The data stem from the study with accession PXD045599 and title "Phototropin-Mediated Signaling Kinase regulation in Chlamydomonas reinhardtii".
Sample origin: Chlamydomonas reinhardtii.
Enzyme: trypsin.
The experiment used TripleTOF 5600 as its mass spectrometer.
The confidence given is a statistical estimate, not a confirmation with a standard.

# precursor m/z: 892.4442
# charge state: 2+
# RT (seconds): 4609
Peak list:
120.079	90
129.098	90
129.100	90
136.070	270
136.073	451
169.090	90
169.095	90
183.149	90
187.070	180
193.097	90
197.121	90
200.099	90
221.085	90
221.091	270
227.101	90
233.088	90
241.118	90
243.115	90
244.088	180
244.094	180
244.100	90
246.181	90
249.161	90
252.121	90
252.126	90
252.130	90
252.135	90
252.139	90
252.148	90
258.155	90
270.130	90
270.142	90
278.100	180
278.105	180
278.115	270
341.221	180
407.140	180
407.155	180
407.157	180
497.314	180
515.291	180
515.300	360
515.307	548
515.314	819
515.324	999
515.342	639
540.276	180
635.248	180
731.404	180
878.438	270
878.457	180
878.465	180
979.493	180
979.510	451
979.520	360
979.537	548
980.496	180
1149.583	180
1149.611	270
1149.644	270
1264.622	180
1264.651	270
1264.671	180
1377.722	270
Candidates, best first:
1. YGGELDGLTFTDPATVK	99%
Chemical formula: C80H122N18O28; Calculated mass: 1782.8676 Da; Intensity explained: 32%; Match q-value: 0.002; Protein's organism: Chlamydomonas reinhardtii; Peptide ends: one end was not made by the enzyme; Order taken from the database: Y1-G2, G7-L8, T11-D12, P13-T15, V16-K17
Fragment matches: y2 = 246.181 | y5 = 515.314 | y7 = 731.404 | y8 = 878.465 | y9 = 979.510 | y11 = 1149.611 | y12 = 1264.651 | y13 = 1377.722 | b2 = 221.091 | b3 = 278.115 | b4 = 407.157 | y5-H2O = 497.314 | a2 = 193.097 | GGE internal = 244.094 | immonium F = 120.079 | immonium Y = 136.073